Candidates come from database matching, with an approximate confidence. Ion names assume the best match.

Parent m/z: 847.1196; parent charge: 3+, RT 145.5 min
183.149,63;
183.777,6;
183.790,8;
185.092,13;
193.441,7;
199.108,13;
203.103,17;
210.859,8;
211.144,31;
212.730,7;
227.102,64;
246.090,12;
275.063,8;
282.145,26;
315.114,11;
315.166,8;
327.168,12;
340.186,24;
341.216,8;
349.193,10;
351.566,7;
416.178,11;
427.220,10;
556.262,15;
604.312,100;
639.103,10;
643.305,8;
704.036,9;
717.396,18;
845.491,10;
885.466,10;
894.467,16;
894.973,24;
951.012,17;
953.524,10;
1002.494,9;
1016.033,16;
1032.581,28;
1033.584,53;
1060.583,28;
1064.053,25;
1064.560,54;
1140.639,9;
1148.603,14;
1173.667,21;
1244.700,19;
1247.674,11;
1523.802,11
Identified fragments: 349.193: y3+ +AMK, 604.312: y6+ +PAS, 717.396: y7+ +L, 845.491: y8+ +K, 1060.583: y10+ +SQ, 1173.667: y11+ +L, 1244.700: y12+ +A, 894.467: y17++, 951.012: y18++ +L, 1064.053: y20++ +PE, 203.103: b2+ +TT, 885.466: y17-H2O++, 185.092: b2-H2O+, 282.145: b3-H2O+, 327.168: internal PASA, 340.186: internal LPE, 416.178: internal SEQA, 427.220: internal PELS, 556.262: internal PELSE, 894.973: y17++ isotope, 1064.560: y20++ isotope
Matches:
1. TTPLPELSEQAQALSQKLPASAMK [probable, 90%]
Mods: none; Precursor error: +0.2 ppm; Matched intensity: 51%; Source protein: Carbamoyl-phosphate synthase, large subunit (carB2, Q8KC34); Species: Chlorobaculum tepidum; Measured neutral mass: 2538.337 Da; Order taken from the database: P3-L4, P5-E6, S8-Q12, S15-Q16, P19-S21, A22-K24

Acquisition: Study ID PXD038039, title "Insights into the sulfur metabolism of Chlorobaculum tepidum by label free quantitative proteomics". The sample under study is from Chlorobaculum tepidum TLS. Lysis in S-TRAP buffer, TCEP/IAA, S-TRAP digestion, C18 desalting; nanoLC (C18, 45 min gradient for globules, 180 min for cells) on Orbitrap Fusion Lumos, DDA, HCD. Sample conditions: material: whole cell lysate; time: 40 hours post incubation. The sample was digested using trypsin. Fragmented using HCD.